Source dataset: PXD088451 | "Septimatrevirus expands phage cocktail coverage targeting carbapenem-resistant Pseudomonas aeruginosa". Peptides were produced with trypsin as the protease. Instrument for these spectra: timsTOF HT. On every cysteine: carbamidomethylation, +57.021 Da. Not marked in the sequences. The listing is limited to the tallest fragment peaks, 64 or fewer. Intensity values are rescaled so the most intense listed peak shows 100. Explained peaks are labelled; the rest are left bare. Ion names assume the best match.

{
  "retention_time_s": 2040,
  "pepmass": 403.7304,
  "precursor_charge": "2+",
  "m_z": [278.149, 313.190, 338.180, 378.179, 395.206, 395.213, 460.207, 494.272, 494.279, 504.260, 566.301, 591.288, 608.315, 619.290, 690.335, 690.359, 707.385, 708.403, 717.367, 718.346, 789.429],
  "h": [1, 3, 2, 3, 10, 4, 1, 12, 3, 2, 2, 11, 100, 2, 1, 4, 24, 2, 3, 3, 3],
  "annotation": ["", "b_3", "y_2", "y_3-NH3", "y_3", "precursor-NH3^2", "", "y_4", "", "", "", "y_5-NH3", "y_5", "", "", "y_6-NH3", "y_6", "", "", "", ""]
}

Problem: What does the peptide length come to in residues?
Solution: 7 residues in total.

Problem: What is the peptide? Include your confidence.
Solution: VVNVGYR
Match confidence: 99%

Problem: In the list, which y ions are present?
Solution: y2, y3, y4, y5 and y6.

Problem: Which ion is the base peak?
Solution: That's y_5 at m/z 608.315, in other words the last 5 residues (NVGYR), charge 1+.

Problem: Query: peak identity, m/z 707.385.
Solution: You are looking at y_6 at m/z 707.385, which corresponds to the last 6 residues (VNVGYR), charge 1+.

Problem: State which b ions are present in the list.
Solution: b3.